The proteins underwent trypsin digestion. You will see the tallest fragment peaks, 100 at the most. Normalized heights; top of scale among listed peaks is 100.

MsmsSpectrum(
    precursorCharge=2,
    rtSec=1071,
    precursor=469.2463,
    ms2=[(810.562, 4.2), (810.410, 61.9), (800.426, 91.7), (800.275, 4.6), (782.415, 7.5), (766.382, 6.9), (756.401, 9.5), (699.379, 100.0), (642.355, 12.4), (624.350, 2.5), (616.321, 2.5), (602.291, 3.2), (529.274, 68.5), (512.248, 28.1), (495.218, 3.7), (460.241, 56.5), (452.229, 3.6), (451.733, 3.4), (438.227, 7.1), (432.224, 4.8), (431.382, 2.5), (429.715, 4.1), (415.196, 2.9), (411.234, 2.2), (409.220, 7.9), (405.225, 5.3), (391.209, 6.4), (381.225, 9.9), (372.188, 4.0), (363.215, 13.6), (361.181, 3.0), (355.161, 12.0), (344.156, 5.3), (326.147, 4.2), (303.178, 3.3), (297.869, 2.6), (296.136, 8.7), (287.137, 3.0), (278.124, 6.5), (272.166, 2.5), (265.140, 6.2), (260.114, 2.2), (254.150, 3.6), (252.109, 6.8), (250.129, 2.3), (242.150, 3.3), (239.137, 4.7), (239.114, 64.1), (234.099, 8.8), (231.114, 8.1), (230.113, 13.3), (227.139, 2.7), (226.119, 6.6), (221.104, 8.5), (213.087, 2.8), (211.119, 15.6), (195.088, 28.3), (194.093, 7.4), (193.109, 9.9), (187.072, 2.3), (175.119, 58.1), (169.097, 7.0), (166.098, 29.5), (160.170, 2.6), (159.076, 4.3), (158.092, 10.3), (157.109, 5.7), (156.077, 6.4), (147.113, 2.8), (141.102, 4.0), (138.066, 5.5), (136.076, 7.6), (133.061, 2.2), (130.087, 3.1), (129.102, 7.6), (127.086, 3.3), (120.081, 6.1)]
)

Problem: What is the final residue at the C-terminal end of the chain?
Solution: R (arginine).

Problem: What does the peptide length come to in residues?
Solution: 9 amino acid residues.

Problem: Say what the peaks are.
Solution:
- y1 +R, 175.119
- y3 +GE, 361.181
- y4 +A, 432.224
- y5 +P, 529.274
- y5²⁺, 265.140
- y6 +L, 642.355
- y7 +G, 699.379
- y8 +T, 800.426
- b2 +HT, 239.114
- b3 +G, 296.136
- b4 +L, 409.220
- y1-H2O, 157.109
- y1-NH3, 158.092
- y2-NH3, 287.137
- y3-NH3, 344.156
- y4-NH3, 415.196
- y5-NH3, 512.248
- y6-H2O, 624.350
- y8-H2O, 782.415
- b2-H2O, 221.104
- b3-H2O, 278.124
- b4-H2O, 391.209
- b7-H2O, 616.321
- a2, 211.119
- a4, 381.225
- p-H2O²⁺, 460.241
- internal-PA-CO, 141.102
- internal-TG, 159.076
- internal-PA, 169.097
- internal-GE, 187.072
- internal-PAG, 226.119
- internal-PAGE, 355.161

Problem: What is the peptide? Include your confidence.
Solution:
#1 HTGLPAGER (0.99)

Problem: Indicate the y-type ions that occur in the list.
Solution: y1, y3, y4, y5, y6, y7 and y8.